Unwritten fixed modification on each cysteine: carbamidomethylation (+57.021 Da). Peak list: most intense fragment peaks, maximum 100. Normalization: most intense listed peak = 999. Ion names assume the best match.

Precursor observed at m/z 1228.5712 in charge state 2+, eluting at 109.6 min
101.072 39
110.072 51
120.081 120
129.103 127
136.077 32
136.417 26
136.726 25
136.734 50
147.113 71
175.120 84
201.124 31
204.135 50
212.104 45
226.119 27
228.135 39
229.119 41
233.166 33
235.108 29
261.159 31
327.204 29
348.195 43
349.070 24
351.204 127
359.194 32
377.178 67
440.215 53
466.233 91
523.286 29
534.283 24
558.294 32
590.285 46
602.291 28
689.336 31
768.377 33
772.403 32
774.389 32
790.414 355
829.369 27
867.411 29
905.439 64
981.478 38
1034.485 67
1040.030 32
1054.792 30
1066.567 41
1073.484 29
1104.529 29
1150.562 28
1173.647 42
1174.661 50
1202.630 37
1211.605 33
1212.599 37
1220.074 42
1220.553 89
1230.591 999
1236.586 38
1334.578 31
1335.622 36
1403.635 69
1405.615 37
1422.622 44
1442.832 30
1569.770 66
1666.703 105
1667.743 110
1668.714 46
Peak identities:
| m/z | ion |
|---|---|
| 147.113 | y1 |
| 204.135 | y2 |
| 351.204 | y3 |
| 466.233 | y4 |
| 790.414 | y7 |
| 905.439 | y8 |
| 1034.485 | y9 |
| 1220.553 | y10 |
| 590.285 | b6 |
| 1236.586 | b13 |
| 1666.703 | b16 |
| 129.103 | y1-H2O |
| 772.403 | y7-H2O |
| 226.119 | b2-H2O |
| 1104.529 | b12-H2O |
| 1405.615 | b14-NH3 |
| 1220.074 | p-NH3 2+ |
| 440.215 | internal DPNL |
| 120.081 | imm F |
Putative peptide: KDTSSASTSGSINWEDPNLDFGK
Match confidence: probable
Modifications: none
Error: +5.7 ppm
Matched intensity: 36%
Bonds covered: 9 of 22
From protein: ATP synthase F(0) complex subunit e, mitochondrial (CAALFM_C400330CA, A0A1D8PL02)
Residues: 61-83
Organism: Candida albicans
Precursor neutral mass: 2455.128 Da
Stretches of unproven order: K1-A6, S7-N13, P17-L19

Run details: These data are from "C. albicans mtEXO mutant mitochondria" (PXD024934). The sample is from Candida albicans. Proteins were subjected to digestion with trypsin. Fragmentation was carried out by HCD, with LTQ Orbitrap Elite as the instrument.